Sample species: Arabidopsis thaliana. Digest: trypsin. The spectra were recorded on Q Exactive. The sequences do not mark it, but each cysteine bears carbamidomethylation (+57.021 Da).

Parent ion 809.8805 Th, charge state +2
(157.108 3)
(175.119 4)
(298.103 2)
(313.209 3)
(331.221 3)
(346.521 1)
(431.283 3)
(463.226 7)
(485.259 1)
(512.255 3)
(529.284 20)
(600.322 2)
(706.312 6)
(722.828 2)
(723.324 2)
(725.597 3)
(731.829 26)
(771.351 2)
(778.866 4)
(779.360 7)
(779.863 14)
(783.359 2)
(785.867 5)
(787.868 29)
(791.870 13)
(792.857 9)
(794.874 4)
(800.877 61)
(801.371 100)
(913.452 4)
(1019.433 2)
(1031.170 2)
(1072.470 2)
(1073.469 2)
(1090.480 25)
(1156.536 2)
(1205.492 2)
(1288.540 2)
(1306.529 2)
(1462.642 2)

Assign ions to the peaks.
175.119 → y1
463.226 → y5
706.312 → y8
1019.433 → y11
1090.480 → y12
1205.492 → y13
1462.642 → y15
731.829 → y15^2+
313.209 → b2
529.284 → b4
600.322 → b5
913.452 → b8
1156.536 → b11
722.828 → b15^2+
157.108 → y1-H2O
1072.470 → y12-H2O
1288.540 → y14-H2O
723.324 → y15-NH3^2+
512.255 → b4-NH3
800.877 → precursor-H2O^2+
801.371 → precursor-NH3^2+
1073.469 → y12-H2O iso1

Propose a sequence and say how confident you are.
RRTDAPSEGGEGSGSR (secure)

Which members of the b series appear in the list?
b2, b4, b5, b8, b11 and b15.

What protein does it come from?
Protein argonaute 1 (AGO1, O04379), residues 5 to 20; number of other genes with the same peptide: 2.